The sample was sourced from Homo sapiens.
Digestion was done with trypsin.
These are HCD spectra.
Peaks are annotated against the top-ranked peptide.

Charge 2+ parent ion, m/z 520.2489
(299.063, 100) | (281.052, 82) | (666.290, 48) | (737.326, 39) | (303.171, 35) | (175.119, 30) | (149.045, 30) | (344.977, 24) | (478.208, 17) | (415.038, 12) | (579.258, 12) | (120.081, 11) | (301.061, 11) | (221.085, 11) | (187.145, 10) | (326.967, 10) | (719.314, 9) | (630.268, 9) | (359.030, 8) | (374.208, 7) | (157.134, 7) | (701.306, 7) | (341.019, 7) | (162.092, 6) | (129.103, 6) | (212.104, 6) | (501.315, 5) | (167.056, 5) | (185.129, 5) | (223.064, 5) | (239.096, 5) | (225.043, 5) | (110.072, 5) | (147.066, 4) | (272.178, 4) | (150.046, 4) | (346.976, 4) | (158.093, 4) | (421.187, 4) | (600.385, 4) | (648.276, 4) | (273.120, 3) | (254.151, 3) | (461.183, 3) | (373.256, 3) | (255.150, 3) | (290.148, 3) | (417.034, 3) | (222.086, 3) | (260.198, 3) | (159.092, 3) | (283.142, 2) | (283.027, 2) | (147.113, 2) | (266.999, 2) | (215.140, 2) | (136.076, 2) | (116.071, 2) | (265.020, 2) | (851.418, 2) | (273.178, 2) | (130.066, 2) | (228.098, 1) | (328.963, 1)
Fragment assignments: 120.081 imm(F) | 158.093 y1-NH3+ | 162.092 a1+ | 175.119 y1+ | 273.120 y2-NH3+ | 290.148 y2+ | 303.171 b2+ | 374.208 b3+ | 421.187 y3+ | 461.183 y4-NH3+ | 478.208 y4+ | 579.258 y5+ | 648.276 y6-H2O+ | 666.290 y6+ | 719.314 y7-H2O+ | 737.326 y7+
Proposed peptides:
* (+42.01)-FIASTGMDR	0.99
Modified residues: acetylation on the N-terminus | Molecular formula: C44H70N12O15S | Calculated monoisotopic mass: 1038.4804 Da | Error: +2.7 ppm | Matched intensity: 35% | Source protein: Pre-mRNA-processing factor 19 (PRPF19, Q9UMS4) | Protein positions: 489-497 | Precursor neutral mass: 1038.483 Da | Stretches of unproven order: F1-I2